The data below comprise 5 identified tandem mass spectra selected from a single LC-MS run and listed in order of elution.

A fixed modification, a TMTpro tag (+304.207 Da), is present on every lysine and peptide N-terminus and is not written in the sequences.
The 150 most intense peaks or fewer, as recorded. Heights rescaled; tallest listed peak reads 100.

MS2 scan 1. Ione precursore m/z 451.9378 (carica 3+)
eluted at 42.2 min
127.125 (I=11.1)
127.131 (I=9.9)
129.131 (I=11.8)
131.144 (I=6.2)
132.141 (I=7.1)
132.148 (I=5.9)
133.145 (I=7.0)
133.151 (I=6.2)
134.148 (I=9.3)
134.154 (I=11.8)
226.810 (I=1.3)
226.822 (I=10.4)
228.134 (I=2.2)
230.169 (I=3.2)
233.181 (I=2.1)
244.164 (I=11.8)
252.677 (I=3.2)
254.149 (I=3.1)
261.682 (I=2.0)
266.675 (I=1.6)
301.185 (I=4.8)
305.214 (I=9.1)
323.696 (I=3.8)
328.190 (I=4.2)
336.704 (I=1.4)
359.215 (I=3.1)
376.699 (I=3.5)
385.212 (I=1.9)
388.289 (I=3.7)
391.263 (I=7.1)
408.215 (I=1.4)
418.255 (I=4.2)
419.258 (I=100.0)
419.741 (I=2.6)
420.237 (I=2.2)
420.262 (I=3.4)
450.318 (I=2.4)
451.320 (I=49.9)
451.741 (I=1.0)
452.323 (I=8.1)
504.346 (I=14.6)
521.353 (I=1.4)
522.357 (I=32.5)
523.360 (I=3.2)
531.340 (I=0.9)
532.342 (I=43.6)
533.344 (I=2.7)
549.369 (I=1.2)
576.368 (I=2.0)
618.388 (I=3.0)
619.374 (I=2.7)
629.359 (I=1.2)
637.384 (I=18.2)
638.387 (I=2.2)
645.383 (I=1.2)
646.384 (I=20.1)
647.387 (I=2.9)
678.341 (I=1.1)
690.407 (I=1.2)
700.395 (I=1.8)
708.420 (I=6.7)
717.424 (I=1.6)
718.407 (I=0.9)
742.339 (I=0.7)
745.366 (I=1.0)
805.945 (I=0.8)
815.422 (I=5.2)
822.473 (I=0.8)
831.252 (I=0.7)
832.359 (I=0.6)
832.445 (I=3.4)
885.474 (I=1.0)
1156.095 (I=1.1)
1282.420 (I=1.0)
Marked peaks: 127.125: tag reporter | 127.131: tag reporter | 129.131: tag reporter | 131.144: tag reporter | 132.141: tag reporter | 132.148: tag reporter | 133.145: tag reporter | 133.151: tag reporter | 134.148: tag reporter | 134.154: tag reporter | 228.134: internal IN | 261.682: y2^2+ | 305.214: whole tag | 391.263: a1 | 419.258: b1 | 420.262: b1 M+1 | 504.346: a2 | 522.357: y2 | 523.360: y2 M+1 | 532.342: b2 | 533.344: b2 M+1 | 618.388: a3 | 619.374: y3-H2O | 629.359: b3-NH3 | 637.384: y3 | 638.387: y3 M+1 | 646.384: b3 | 647.387: b3 M+1 | 690.407: y4-H2O | 700.395: b4-NH3 | 708.420: y4 | 717.424: b4 | 815.422: b5-NH3 | 832.445: b5 | 885.474: b6-H2O
Possible sequences:
1. NINADAK, probability 99%
PTMs: only the fixed ones
Organism: Bdellovibrio bacteriovorus
Order not fixed by the main ion series: A6-K7

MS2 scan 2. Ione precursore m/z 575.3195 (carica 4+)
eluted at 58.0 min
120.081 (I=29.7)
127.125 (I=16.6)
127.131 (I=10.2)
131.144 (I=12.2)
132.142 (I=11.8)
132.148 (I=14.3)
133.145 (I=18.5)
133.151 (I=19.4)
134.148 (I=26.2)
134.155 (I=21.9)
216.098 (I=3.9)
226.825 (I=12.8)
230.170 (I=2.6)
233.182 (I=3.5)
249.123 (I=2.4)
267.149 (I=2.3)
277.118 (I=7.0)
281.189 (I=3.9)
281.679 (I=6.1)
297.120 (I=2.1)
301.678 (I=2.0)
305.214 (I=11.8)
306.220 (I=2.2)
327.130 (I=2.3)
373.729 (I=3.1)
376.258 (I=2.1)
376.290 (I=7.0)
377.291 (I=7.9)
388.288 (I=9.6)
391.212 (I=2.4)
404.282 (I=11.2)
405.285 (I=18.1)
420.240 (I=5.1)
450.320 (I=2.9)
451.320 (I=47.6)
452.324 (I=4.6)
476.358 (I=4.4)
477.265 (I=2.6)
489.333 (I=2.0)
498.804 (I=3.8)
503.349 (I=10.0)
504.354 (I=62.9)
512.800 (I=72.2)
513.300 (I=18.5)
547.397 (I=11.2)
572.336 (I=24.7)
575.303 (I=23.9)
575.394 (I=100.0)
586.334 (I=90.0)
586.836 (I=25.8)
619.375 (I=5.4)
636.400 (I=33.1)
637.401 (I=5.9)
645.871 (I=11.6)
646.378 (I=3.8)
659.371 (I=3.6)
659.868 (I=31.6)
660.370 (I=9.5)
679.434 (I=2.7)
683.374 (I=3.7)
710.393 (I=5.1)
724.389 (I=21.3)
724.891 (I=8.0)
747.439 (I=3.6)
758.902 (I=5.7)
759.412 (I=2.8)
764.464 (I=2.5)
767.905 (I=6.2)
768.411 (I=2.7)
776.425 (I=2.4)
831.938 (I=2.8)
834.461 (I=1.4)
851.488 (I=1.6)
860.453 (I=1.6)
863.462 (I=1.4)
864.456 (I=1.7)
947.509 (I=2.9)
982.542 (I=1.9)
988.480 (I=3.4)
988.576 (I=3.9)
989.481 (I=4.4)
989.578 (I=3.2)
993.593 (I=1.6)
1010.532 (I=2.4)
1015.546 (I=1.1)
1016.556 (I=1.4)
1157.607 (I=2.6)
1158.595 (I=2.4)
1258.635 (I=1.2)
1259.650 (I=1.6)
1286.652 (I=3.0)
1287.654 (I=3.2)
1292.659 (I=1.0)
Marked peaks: 120.081: immonium F | 127.125: tag reporter | 127.131: tag reporter | 131.144: tag reporter | 132.142: tag reporter | 132.148: tag reporter | 133.145: tag reporter | 133.151: tag reporter | 134.148: tag reporter | 134.155: tag reporter | 216.098: internal SQ | 249.123: internal FE-CO | 277.118: internal FE | 281.679: y2-NH3^2+ | 305.214: whole tag | 306.220: whole tag M+1 | 420.240: b1 | 451.320: y1 | 452.324: y1 M+1 | 477.265: b2 | 512.800: b4^2+ | 513.300: b4^2+ M+1 | 586.334: b5^2+ | 586.836: b5^2+ M+1 | 619.375: y3-NH3 | 636.400: y3 | 637.401: y3 M+1 | 659.868: b6^2+ | 660.370: b6^2+ M+1 | 724.389: b7^2+ | 724.891: b7^2+ M+1 | 747.439: y4-NH3 | 758.902: b8-H2O^2+ | 764.464: y4 | 767.905: b8^2+ | 768.411: b8^2+ M+1 | 831.938: b9^2+ | 834.461: y5-NH3 | 851.488: y5 | 860.453: b10^2+
Possible sequences:
1. DGDKFFESQGQK, probability 99%
PTMs: only the fixed ones
Organism: Bdellovibrio bacteriovorus
Order not fixed by the main ion series: D3-K4

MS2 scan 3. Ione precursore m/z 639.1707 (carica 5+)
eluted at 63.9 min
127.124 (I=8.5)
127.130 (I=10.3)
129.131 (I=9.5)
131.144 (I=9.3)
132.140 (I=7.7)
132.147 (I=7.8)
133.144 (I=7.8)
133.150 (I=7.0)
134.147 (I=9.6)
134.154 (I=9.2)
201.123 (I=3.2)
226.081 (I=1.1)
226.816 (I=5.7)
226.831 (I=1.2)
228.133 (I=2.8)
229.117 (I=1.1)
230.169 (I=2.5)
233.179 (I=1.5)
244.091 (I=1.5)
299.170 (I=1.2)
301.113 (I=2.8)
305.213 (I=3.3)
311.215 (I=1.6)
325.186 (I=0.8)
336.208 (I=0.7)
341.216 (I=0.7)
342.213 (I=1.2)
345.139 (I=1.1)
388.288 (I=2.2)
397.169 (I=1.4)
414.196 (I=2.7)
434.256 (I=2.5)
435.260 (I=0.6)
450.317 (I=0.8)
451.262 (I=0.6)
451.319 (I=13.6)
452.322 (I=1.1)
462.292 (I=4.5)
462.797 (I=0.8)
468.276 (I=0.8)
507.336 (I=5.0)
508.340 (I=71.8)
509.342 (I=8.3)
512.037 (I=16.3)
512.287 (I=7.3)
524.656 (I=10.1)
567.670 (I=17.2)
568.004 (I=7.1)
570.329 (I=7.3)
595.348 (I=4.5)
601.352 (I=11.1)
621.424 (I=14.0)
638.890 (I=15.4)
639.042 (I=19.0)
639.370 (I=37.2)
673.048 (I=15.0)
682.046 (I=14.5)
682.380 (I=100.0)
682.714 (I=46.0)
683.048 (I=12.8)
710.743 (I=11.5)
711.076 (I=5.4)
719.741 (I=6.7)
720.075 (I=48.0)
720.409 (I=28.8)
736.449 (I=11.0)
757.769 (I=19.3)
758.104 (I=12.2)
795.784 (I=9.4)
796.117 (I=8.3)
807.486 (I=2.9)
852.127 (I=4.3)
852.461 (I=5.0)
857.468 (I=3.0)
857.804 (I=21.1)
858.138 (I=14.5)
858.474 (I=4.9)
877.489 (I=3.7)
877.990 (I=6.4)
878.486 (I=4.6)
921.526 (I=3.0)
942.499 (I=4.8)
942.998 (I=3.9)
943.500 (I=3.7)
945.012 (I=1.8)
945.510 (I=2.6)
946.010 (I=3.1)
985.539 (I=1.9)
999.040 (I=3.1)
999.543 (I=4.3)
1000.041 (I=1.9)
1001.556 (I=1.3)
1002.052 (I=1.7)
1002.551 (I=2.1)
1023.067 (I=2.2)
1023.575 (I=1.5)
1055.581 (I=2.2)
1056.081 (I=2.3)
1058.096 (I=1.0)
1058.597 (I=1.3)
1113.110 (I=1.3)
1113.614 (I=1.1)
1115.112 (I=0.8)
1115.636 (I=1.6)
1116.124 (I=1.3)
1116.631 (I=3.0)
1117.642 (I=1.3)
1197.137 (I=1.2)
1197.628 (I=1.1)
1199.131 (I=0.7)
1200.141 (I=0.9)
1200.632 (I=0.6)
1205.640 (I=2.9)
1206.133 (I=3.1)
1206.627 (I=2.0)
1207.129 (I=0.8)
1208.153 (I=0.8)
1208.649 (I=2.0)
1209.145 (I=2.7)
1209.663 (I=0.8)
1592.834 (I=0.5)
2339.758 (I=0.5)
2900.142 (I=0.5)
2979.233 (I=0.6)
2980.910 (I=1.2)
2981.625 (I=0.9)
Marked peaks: 127.124: tag reporter | 127.130: tag reporter | 129.131: tag reporter | 131.144: tag reporter | 132.140: tag reporter | 132.147: tag reporter | 133.144: tag reporter | 133.150: tag reporter | 134.147: tag reporter | 134.154: tag reporter | 201.123: internal DL-CO | 226.081: internal NE-H2O | 228.133: internal LN | 229.117: internal DL | 244.091: internal NE | 299.170: internal LNA | 301.113: internal NAD | 305.213: whole tag | 311.215: y3^2+ | 341.216: internal ILN | 345.139: internal ETN | 414.196: internal LNAD | 434.256: b1 | 435.260: b1 M+1 | 451.319: y1 | 452.322: y1 M+1 | 462.292: b3^2+ | 462.797: b3^2+ M+1 | 508.340: y2 | 509.342: y2 M+1 | 524.656: b6^3+ | 567.670: b7^3+ | 568.004: b7^3+ M+1 | 570.329: b5^2+ | 601.352: b8^3+ | 621.424: y3 | 682.380: b10^3+ | 682.714: b10^3+ M+1 | 683.048: b10^3+ M+2 | 720.075: b11^3+ | 720.409: b11^3+ M+1 | 736.449: y4 | 757.769: b12^3+ | 758.104: b12^3+ M+1 | 795.784: b13^3+ | 796.117: b13^3+ M+1 | 807.486: y5 | 857.804: b15^3+ | 858.138: b15^3+ M+1 | 858.474: b15^3+ M+2 | 921.526: y6 | 1023.067: b10^2+ | 1023.575: b10^2+ M+1
Possible sequences:
1. EGKTDKETNEILNADLGK, probability 99%
PTMs: only the fixed ones
Organism: Bdellovibrio bacteriovorus
Order not fixed by the main ion series: G2-K3, T4-D5, N9-E10

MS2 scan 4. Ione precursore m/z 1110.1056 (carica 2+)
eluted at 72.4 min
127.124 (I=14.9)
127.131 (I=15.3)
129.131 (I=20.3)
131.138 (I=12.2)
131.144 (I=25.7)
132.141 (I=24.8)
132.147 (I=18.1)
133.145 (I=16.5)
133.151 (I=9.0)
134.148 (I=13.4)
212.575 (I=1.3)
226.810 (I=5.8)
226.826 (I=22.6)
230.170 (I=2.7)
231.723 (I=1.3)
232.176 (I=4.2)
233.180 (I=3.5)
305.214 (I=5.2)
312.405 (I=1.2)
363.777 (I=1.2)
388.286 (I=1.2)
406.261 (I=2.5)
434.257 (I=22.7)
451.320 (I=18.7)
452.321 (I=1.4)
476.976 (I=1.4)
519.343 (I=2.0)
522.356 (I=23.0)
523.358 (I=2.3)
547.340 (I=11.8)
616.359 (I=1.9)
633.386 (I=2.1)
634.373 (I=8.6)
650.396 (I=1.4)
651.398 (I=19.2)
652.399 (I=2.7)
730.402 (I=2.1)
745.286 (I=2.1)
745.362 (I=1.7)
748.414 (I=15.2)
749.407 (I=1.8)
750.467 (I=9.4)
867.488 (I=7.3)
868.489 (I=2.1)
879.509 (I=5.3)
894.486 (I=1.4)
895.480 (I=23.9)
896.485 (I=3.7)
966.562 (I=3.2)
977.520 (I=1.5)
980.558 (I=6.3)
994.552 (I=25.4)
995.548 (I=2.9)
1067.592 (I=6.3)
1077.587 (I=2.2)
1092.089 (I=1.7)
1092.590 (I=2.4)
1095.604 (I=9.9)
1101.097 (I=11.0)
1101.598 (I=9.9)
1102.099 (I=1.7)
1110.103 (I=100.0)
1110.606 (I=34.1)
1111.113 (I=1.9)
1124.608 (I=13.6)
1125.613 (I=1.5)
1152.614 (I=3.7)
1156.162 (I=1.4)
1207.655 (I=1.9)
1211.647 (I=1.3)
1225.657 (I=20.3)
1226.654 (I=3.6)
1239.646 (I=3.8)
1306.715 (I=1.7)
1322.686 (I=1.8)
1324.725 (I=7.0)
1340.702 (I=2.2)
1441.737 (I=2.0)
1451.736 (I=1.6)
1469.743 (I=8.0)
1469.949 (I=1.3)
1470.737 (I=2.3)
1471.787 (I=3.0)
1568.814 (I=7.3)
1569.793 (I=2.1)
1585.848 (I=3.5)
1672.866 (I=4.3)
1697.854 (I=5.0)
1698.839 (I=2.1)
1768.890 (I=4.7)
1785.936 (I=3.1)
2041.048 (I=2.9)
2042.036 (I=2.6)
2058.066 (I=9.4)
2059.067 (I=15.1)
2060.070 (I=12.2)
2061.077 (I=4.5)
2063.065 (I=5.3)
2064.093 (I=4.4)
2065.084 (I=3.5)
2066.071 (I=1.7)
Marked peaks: 127.124: tag reporter | 127.131: tag reporter | 129.131: tag reporter | 131.138: tag reporter | 131.144: tag reporter | 132.141: tag reporter | 132.147: tag reporter | 133.145: tag reporter | 133.151: tag reporter | 134.148: tag reporter | 305.214: whole tag | 406.261: a1 | 434.257: b1 | 451.320: y1 | 452.321: y1 M+1 | 519.343: a2 | 522.356: y2 | 523.358: y2 M+1 | 547.340: b2 | 616.359: b3-H2O | 633.386: y3-H2O | 634.373: b3 | 651.398: y3 | 652.399: y3 M+1 | 730.402: b4-H2O | 748.414: b4 | 750.467: y4 | 867.488: a5 | 868.489: a5 M+1 | 879.509: y5 | 895.480: b5 | 896.485: b5 M+1 | 966.562: a6 | 977.520: b6-NH3 | 980.558: y6 | 994.552: b6 | 995.548: b6 M+1 | 1067.592: y7 | 1077.587: b7-H2O | 1095.604: b7 | 1101.097: parent-H2O^2+ | 1101.598: parent-H2O^2+ M+1 | 1102.099: parent-H2O^2+ M+2 | 1110.103: parent^2+ | 1110.606: parent^2+ M+1 | 1111.113: parent^2+ M+2 | 1124.608: y8 | 1125.613: y8 M+1 | 1152.614: b8 | 1207.655: y9-H2O | 1225.657: y9 | 1226.654: y9 M+1 | 1239.646: b9 | 1306.715: y10-H2O | 1322.686: b10-H2O | 1324.725: y10 | 1340.702: b10 | 1441.737: a11 | 1451.736: b11-H2O | 1469.743: b11 | 1470.737: b11 M+1 | 1471.787: y11 | 1568.814: b12 | 1585.848: y12 | 1672.866: y13 | 1697.854: b13 | 1768.890: b14
Possible sequences:
1. ELSNFVTGSTEVEAK, probability 99%
PTMs: only the fixed ones
Organism: Bdellovibrio bacteriovorus
Order not fixed by the main ion series: none

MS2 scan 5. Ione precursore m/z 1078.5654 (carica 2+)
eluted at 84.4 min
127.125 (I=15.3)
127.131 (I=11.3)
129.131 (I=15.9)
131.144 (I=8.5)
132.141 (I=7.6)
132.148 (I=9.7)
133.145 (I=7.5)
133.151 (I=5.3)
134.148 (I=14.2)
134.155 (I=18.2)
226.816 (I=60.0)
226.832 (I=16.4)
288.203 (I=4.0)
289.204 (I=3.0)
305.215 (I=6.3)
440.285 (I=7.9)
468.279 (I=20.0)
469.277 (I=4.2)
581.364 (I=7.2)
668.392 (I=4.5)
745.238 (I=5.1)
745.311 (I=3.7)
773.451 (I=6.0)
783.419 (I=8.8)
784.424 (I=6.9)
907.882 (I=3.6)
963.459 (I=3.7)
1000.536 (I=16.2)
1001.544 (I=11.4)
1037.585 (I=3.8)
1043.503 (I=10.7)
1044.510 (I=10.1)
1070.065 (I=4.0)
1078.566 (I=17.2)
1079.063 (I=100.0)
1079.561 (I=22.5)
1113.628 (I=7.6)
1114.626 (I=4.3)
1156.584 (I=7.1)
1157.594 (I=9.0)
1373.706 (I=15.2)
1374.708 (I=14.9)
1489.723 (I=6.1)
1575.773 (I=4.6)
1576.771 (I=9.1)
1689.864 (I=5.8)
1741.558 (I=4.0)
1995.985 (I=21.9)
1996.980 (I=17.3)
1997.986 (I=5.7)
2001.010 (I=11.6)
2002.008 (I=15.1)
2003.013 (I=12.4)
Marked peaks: 127.125: tag reporter | 127.131: tag reporter | 129.131: tag reporter | 131.144: tag reporter | 132.141: tag reporter | 132.148: tag reporter | 133.145: tag reporter | 133.151: tag reporter | 134.148: tag reporter | 134.155: tag reporter | 288.203: y2 | 305.215: whole tag | 440.285: a1 | 468.279: b1 | 581.364: b2 | 668.392: b3 | 783.419: b4 | 784.424: b4 M+1 | 1000.536: y10 | 1001.544: y10 M+1 | 1043.503: b6 | 1044.510: b6 M+1 | 1070.065: parent-NH3^2+ | 1078.566: parent^2+ | 1113.628: y11 | 1114.626: y11 M+1 | 1156.584: b7 | 1157.594: b7 M+1 | 1373.706: y13 | 1374.708: y13 M+1 | 1575.773: y15
Possible sequences:
1. YLSDMELPAGSAISELR, probability 90%
PTMs: only the fixed ones
Organism: Bdellovibrio bacteriovorus
Order not fixed by the main ion series: M5-E6, P8-E15, L16-R17

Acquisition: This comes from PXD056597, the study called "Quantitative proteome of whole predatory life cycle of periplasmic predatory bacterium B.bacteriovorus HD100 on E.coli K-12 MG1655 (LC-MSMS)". Sample origin: Bdellovibrio bacteriovorus HD100. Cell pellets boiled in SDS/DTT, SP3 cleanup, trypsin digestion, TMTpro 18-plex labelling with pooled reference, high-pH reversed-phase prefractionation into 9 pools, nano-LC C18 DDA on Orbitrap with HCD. Proteolytic enzyme: trypsin. Mass spectrometer: Orbitrap Fusion Lumos.